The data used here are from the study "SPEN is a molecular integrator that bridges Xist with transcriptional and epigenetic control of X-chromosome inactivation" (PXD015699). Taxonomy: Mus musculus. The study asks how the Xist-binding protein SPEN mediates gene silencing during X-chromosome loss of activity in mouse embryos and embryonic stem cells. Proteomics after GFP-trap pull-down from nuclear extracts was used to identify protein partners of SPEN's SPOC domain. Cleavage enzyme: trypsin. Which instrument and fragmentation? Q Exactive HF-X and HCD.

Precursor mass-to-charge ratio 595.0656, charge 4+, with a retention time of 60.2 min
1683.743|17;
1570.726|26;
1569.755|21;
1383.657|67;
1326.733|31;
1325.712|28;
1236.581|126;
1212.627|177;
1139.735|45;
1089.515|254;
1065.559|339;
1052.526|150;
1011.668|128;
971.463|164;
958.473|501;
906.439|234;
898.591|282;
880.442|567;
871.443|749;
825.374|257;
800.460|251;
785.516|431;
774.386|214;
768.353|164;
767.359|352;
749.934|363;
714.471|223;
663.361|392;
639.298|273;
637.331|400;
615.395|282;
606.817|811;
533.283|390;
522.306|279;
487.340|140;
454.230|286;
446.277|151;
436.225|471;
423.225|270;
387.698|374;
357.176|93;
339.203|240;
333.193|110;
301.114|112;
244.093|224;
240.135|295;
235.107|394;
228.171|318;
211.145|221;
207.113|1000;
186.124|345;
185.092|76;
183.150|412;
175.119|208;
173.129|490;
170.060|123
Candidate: VKPLQDQNELFGKIQTDFEK, probability 0.90
Modified residues: none
Calculated monoisotopic mass: 2376.2325 Da
Precursor mass error: +0.3 ppm
Bond coverage: 9 of 19
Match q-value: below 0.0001
Taxon: Mus musculus
Interpreted peaks: b2-17 at 211.145, b2 at 228.171, int FGK at 333.193, int PLQ at 339.203, int LQD at 357.176, y3 at 423.225, int LFGK at 446.277, int PLQD at 454.230, y9(2+) at 533.283, y10(2+) at 606.817, y5 at 639.298, y11(2+) at 663.361, y6 at 767.359, y7 at 880.442, y15(2+) at 906.439, y9 at 1065.559, y10 at 1212.627, y11 at 1325.712
Likely co-fragmented peptide: YASIEKNGEFFMSPHDFVTR, charge 4, m/z 594.53; its peaks: y1 at 175.119, b2 at 235.107, y4 at 522.306, y5 at 637.331, y6 at 774.386, y7 at 871.443, y8 at 958.473, y9 at 1089.515, y10 at 1236.581, y11 at 1383.657